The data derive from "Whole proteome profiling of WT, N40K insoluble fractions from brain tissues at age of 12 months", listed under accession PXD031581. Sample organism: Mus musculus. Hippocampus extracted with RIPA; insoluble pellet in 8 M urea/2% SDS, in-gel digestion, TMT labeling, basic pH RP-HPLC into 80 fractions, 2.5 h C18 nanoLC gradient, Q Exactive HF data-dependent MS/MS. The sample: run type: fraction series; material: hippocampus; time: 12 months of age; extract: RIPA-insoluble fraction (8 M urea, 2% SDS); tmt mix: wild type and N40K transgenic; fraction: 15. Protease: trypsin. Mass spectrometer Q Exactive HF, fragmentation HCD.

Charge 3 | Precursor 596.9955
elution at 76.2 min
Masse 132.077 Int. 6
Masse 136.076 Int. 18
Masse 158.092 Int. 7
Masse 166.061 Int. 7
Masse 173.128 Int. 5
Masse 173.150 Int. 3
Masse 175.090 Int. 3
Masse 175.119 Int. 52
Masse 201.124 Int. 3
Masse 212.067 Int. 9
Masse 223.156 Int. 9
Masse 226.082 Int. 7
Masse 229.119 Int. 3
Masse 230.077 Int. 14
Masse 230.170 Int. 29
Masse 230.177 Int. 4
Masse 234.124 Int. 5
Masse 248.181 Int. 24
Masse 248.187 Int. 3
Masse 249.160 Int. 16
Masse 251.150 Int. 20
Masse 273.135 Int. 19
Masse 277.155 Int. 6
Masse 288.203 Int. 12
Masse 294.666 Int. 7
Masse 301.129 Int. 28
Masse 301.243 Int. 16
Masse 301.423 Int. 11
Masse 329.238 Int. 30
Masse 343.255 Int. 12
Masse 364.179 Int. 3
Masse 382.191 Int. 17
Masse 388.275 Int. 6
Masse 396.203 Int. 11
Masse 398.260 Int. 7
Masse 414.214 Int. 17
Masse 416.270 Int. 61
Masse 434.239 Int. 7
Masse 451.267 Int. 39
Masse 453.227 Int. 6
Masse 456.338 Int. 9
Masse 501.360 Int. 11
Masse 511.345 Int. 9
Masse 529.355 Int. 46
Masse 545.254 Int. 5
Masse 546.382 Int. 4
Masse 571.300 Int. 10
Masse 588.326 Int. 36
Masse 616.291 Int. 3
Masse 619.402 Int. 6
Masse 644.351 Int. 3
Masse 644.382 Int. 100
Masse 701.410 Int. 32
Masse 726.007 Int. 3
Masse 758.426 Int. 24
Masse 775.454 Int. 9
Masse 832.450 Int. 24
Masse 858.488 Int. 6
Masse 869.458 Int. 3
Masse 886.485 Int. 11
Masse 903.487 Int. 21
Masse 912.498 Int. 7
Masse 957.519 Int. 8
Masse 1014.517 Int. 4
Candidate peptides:
- [TMT6plex]-VSLDNQAMLHYIR, very strong
Modifications: a TMT 6/10/11-plex tag on the N-terminus | Elemental formula: C76[13C]4H130N21[15N]O22S | Monoisotopic mass: 1787.9555 Da | Precursor mass error: +5.1 ppm | Cleavages seen: 12 of 12 | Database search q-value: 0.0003 | Source protein: Protein CLEC16A (Clec16a, Q80U30) | Position in protein: 200-212 | Neutral mass: 1787.965 Da | Residues the ladder does not order: none
Peak annotations: [(136.08, "imm. Y"), (158.09, "y1-NH3"), (173.13, "SL-CO internal"), (175.12, "y1"), (201.12, "SL internal"), (223.16, "LH-CO internal"), (229.12, "LD internal"), (230.08, "DN internal"), (230.17, "whole tag"), (249.16, "YI-CO internal"), (251.15, "LH internal"), (273.14, "HY-CO internal"), (277.16, "YI internal"), (288.20, "y2"), (294.67, "y4^2"), (301.13, "HY internal"), (301.24, "a1"), (329.24, "b1"), (382.19, "MLH internal"), (388.28, "a2"), (398.26, "b2-H2O"), (414.21, "LHY internal"), (416.27, "b2"), (434.24, "y3-NH3"), (451.27, "y3"), (453.23, "AMLH internal"), (501.36, "a3"), (511.35, "b3-H2O"), (529.36, "b3"), (545.25, "MLHY internal"), (571.30, "y4-NH3"), (588.33, "y4"), (644.38, "b4"), (701.41, "y5"), (758.43, "b5"), (832.45, "y6"), (858.49, "a6"), (869.46, "b6-NH3"), (886.49, "b6"), (903.49, "y7"), (957.52, "b7"), (1014.52, "y8-NH3")]